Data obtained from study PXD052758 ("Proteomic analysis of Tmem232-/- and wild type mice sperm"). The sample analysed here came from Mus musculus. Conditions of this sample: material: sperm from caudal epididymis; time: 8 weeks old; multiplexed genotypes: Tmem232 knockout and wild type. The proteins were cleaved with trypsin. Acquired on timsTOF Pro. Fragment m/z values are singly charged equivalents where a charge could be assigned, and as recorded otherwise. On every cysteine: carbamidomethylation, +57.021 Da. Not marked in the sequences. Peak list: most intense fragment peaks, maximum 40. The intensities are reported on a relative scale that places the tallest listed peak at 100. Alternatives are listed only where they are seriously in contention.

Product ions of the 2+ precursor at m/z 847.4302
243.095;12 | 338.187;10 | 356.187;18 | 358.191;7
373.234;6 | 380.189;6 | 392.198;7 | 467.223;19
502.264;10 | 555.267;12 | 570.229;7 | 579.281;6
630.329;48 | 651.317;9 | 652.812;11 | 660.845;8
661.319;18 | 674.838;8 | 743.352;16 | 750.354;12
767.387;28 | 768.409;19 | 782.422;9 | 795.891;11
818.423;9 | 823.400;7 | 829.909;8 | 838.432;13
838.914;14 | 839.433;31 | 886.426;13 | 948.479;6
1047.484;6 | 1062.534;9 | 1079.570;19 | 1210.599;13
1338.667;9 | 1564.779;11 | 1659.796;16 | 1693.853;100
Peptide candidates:
1) NQLQMQIAHQQQAR | near certain, 99%
Error: -1.2 ppm | Bond coverage: 8 of 13 | Stretches of unproven order: N1-L3, Q11-R14
Annotation:
| m/z | ion |
|---|---|
| 338.187 | b3-H2O |
| 356.187 | b3 |
| 467.223 | b4-NH3 |
| 502.264 | y4 |
| 630.329 | y5 |
| 661.319 | y11-NH3^2 |
| 743.352 | b6 |
| 750.354 | y6-NH3 |
| 767.387 | y6 |
| 838.432 | y7 |
| 838.914 | prec-NH3^2 |
| 1047.484 | b9-NH3 |
| 1062.534 | y9-NH3 |
| 1079.570 | y9 |
| 1210.599 | y10 |
| 1338.667 | y11 |
| 1693.853 | prec |